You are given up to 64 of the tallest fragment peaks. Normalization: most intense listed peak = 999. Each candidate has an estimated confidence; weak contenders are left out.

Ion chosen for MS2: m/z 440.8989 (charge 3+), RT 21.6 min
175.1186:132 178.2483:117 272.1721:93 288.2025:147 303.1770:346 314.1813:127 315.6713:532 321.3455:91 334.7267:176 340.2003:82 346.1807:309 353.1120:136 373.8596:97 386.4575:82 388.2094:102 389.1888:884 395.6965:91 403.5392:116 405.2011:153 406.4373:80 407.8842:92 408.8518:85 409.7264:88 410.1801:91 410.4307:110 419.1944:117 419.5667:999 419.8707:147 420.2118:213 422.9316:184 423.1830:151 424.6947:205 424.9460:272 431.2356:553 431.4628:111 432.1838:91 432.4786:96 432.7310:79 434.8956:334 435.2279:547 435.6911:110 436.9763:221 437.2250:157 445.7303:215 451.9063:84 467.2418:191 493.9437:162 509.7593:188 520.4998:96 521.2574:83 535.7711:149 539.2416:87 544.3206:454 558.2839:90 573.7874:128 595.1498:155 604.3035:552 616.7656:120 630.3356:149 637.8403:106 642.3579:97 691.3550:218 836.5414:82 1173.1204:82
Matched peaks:
175.12 y1+
303.18 y2+
314.18 y5-CH4SO++
315.67 b5++
346.18 y5++
388.21 b3+
389.19 b6++
419.57 precursor-CH4SO+++
431.24 y3+
434.90 precursor-H2O+++
435.23 precursor-NH3+++
445.73 b7++
467.24 y7++
509.76 b8++
535.77 y8++
544.32 y4+
573.79 b9++
604.30 y9++
630.34 b5+
691.36 y5+
Putative peptide: IHHLEM[+15.9949]IQQR 99%
Modified residues: oxidation on M6
Explained intensity: 57%
Bonds covered: 8 of 9
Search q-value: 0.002
Protein match: Pericentrin (Pcnt, P48725)
Position in protein: 2870-2879
Protein's organism: Mus musculus

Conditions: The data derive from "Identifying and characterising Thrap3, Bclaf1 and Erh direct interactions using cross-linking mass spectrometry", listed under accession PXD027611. Sample origin: Mus musculus. Experimental condition: strain: mouse embryonic stem cells; material: nuclear extract; treatment: DSSO cross-linking; extract: anti-ARID1A immunoprecipitation, high-pH reversed-phase fractionated. Protein cleavage by trypsin. Spectra were recorded on Orbitrap Fusion Lumos using CID fragmentation.